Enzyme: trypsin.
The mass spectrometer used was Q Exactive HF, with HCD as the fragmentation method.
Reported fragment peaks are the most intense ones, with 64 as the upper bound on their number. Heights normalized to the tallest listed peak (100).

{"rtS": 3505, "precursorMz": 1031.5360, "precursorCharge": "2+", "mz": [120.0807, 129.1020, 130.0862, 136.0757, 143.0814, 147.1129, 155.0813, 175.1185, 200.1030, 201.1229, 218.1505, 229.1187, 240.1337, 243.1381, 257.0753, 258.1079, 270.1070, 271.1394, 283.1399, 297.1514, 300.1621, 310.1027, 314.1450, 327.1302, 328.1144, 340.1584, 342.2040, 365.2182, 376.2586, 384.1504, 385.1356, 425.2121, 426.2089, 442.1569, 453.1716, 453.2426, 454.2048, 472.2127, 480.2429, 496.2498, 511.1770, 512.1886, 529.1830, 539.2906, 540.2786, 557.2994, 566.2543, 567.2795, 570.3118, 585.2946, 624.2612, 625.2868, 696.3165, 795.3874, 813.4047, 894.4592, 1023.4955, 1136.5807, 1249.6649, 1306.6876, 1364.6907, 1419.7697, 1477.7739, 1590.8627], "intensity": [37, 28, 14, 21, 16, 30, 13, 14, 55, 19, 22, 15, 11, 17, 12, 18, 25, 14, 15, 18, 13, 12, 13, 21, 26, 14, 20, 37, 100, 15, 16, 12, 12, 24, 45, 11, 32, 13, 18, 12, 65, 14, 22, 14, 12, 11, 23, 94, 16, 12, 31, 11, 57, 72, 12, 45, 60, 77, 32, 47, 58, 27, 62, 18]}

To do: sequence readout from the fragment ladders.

The precursor has m/z 1031.5360 and charge 2+, which gives a neutral mass of 2061.057 Da.

With water plus a proton (19.018) as the starting point, the y ladder from the C-terminus reads:
y1 147.1129: +128.0951 = K
y2 218.1505: +71.0376 = A
y3 365.2182: +147.0677 = F
y4 480.2429: +115.0247 = D
y5 567.2795: +87.0366 = S
y6 696.3165: +129.0370 = E
y7 795.3874: +99.0709 = V
y8 894.4592: +99.0718 = V
y9 1023.4955: +129.0363 = E
y10 1136.5807: +113.0852 = L/I
y11 1249.6649: +113.0842 = L/I
y12 1364.6907: +115.0258 = D
y13 1477.7739: +113.0832 = L/I
y14 1590.8627: +113.0888 = L/I
Delta mass, final y ion to intact peptide (MH+): 471.20 = an unresolved gap

b ions read from the N-terminal end; the starting point is a proton (1.007):
b2 143.0814: +142.0741 = a gap consistent with A + A
b3 200.1030: +57.0216 = G
b4 271.1394: +71.0364 = A
b? 472.2127: +201.0733 = a gap that fits N + S (order open)
b? 585.2946: +113.0819 = L/I
b? 813.4047: +228.1101 = a gap that fits D + L/I, or E + V, or M + P (order open)

Partial sequence: [gap 142.0741]GA[gap 201.0733]LLDLLEVVESDFAK. I and L are not distinguished.

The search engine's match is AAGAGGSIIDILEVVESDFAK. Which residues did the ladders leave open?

142.0741 = AA (calculated 142.074)
201.0733 = GGS (calculated 201.075)
Total: 2061.063 Da calculated, 2061.057 Da from the precursor.

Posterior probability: 0.99
Interpreted peaks: 120.08 (Imm-F), 129.10 (y1-H2O), 130.09 (y1-NH3), 143.08 (b2), 147.11 (y1), 200.10 (b3), 201.12 (y2-NH3), 218.15 (y2), 229.12 (internal ID), 271.14 (b4), 342.20 (internal IID), 365.22 (y3), 454.20 (b7-H2O), 472.21 (b7), 480.24 (y4), 557.30 (a8), 567.28 (y5), 585.29 (b8), 696.32 (y6), 795.39 (y7), 813.40 (b10), 894.46 (y8), 1023.50 (y9), 1136.58 (y10), 1249.66 (y11), 1364.69 (y12), 1477.77 (y13), 1590.86 (y14)